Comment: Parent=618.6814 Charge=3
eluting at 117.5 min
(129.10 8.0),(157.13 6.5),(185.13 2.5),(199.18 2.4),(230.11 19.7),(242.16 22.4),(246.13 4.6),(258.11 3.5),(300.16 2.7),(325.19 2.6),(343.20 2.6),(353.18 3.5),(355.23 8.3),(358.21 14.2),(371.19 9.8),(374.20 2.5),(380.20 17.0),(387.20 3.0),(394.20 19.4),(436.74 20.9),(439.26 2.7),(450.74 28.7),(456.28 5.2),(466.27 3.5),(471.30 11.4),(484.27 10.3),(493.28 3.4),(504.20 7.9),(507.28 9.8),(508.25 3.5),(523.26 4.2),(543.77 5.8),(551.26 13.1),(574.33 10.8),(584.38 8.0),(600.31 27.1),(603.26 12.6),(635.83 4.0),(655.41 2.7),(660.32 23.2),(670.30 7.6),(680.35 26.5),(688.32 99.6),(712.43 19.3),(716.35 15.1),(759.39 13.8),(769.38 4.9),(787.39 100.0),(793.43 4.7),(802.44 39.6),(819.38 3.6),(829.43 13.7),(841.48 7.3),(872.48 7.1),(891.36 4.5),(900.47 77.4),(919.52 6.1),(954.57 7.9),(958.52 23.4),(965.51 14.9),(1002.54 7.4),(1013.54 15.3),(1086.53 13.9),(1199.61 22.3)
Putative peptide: ALNDHHVLLEGALLKPN - 0.99
Calculated mass: 1853.0159 Da
Matched intensity: 62%
Bond coverage: 12 of 16
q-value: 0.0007
Stretches of unproven order: A1-L2, N3-H5, P16-N17
Matched peaks: 787.39 = b7+ | 688.32 = b6+ | 900.47 = b8+ | 450.74 = b8++ | 600.31 = b11++ | 660.32 = a6+ | 1199.61 = b11+ | 230.11 = y2+ | 394.20 = b7++ | 712.43 = y7+ | 358.21 = y3+ | 551.26 = b5+ | 471.30 = y4+ | 507.28 = b9++ | 371.19 = internal LEGA | 355.23 = internal GALL | 584.38 = y5+ | 504.20 = internal NDHH | 670.30 = b6-H2O+ | 841.48 = y8+ | 872.48 = a8+ | 157.13 = a2+ | 769.38 = b7-H2O+ | 523.26 = a5+ | 635.83 = b12++ | 258.11 = internal EGA | 300.16 = internal LEG | 655.41 = y6+ | 185.13 = b2+

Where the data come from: Organisms in this study: Homo sapiens and Toxoplasma gondii RH. Conditions of this sample: strain: RH AP2XII-1 mAID / AP2XI-2 mAID; material: infected human foreskin fibroblast cells; genotype: AP2XII-1 and AP2XI-2 conditional double knockdown (auxin-inducible degron); treatment: indole-3-acetic acid (AP2 depletion); time: 48 h; medium: DMEM with 10% fetal bovine serum. Cleaved with trypsin. Recorded on Q Exactive HF.